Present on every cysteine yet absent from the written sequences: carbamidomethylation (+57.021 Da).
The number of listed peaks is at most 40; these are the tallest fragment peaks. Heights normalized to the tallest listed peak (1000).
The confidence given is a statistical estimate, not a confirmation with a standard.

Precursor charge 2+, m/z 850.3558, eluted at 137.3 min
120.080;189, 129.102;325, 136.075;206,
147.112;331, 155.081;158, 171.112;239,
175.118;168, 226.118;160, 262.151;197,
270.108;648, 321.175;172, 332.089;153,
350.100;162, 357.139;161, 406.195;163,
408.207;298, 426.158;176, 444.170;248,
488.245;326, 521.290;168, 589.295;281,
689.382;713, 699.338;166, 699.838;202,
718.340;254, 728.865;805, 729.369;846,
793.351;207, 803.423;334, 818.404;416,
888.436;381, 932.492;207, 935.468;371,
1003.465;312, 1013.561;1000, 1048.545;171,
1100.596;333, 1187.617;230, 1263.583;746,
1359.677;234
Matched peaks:
175.118 y1
262.151 y2
488.245 y4
589.295 y5
718.340 y6
888.436 y8
1003.465 y9
1263.583 y11
350.100 b3
332.089 b3-H2O
136.075 Imm-Y
First choice: DSM[+15.9949]SPYDGLETPESR 99%
Modifications: oxidation on M3
Precursor mass error: -4.3 ppm
Bond coverage: 9 of 14
Taxon: Danio rerio
Measured neutral mass: 1698.697 Da
Order taken from the database: D1-M3, P5-Y6, G8-L9, P12-E13
Looks chimeric with: LGAPGDSSPINPALSSSK/2 at m/z 849.44, with y1 147.112, b2 171.112, y3 321.175, y4 408.207, y5 521.290, y7 689.382, y8 803.423, y10 1013.561, y11 1100.596, y12 1187.617, y14 1359.677

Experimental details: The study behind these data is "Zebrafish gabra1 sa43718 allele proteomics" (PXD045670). Sample organism: Danio rerio. Sample details: material: whole brain homogenate. Protease: trypsin. The instrument used was Q Exactive.